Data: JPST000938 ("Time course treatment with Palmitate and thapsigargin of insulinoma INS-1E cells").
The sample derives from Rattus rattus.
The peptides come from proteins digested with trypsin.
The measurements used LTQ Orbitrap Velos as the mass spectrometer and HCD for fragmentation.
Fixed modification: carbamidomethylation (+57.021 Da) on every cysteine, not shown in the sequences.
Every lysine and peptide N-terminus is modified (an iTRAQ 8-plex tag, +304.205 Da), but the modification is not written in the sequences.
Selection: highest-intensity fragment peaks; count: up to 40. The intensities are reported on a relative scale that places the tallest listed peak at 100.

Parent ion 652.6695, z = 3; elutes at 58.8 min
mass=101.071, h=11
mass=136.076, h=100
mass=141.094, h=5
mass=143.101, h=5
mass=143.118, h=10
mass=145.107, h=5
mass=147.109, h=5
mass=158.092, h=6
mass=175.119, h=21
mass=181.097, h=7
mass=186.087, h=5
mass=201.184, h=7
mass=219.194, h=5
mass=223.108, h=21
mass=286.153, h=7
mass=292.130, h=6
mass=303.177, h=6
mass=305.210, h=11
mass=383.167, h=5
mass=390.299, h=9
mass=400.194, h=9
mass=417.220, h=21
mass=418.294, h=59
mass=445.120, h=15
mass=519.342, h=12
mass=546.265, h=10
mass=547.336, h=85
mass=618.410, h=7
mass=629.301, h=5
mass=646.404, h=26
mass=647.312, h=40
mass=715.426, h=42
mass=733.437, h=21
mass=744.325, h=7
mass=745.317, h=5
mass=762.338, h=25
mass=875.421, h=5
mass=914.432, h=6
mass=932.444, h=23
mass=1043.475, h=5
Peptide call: LEVSYQGLDTENQR
Estimated probability: 0.99
Competing matches: n/a
PTMs: only the fixed ones; Theoretical neutral mass: 1954.9903 Da; Error: -1.8 ppm; Explained intensity: 87%; Backbone bonds with an ion: 12 of 13; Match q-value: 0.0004; Protein match: Coiled coil domain containing 88A (Ccdc88a, A0ABK0LW68); Neutral mass: 1954.987 Da
Identified fragments:
m/z 136.076: immonium Y
m/z 547.336: b2
m/z 418.294: b1
m/z 715.426: b4-H2O
m/z 647.312: y5
m/z 646.404: b3
m/z 762.338: y6
m/z 932.444: y8
m/z 175.119: y1
m/z 417.220: y3
m/z 733.437: b4
m/z 519.342: a2
m/z 101.071: immonium Q
m/z 305.210: whole tag
m/z 546.265: y4
m/z 390.299: a1
m/z 400.194: y3-NH3
m/z 618.410: a3
m/z 286.153: y2-NH3
m/z 744.325: y6-H2O
m/z 303.177: y2
m/z 158.092: y1-NH3
m/z 292.130: int(YQ)
m/z 914.432: y8-H2O
m/z 1043.475: y9-NH3
m/z 629.301: y5-H2O
m/z 875.421: y7
m/z 186.087: int(QG)
m/z 745.317: y6-NH3